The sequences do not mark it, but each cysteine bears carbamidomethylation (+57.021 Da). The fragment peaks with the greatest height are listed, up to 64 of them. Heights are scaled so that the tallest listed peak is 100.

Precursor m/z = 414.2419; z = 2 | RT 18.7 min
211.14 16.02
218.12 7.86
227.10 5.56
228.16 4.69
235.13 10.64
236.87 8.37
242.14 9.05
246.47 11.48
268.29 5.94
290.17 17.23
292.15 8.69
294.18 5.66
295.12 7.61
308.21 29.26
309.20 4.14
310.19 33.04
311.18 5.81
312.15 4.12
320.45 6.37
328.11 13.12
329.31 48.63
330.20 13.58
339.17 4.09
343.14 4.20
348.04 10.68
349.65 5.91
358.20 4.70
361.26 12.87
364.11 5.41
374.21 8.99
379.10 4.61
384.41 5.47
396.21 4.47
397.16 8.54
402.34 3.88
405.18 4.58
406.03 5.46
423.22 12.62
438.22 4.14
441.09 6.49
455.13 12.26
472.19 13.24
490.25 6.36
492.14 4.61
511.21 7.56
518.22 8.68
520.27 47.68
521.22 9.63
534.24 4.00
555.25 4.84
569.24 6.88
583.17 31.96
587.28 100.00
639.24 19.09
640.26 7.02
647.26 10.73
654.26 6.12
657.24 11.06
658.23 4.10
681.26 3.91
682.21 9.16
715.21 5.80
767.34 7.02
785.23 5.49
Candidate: AVHPIYK
P(correct): 99%
Lower-ranked matches: none
Modified residues: none | Calculated monoisotopic mass: 826.4701 Da | Mass error: -1.1 ppm | Backbone bonds with an ion: 5 of 6 | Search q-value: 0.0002 | Neutral mass: 826.469 Da | Stretches of unproven order: A1-V2
Peak labels:
mz,ion
310.19,y2
423.22,y3
520.27,y4
657.24,y5
329.31,y5++
308.21,b3
518.22,b5
681.26,b6
292.15,y2-H2O
290.17,b3-H2O
521.22,y4 13C
658.23,y5 13C

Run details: The analysed material came from Bacillus subtilis subsp. subtilis NCIB 3610 = ATCC 6051 = DSM 10. Sample details: strain: NCIB 3610; material: pellicle biofilm cells; time: 32 h. Proteins were cut into peptides with trypsin. Fragmentation method: HCD. Low-resolution MS/MS; allow 0.5 m/z on fragment masses.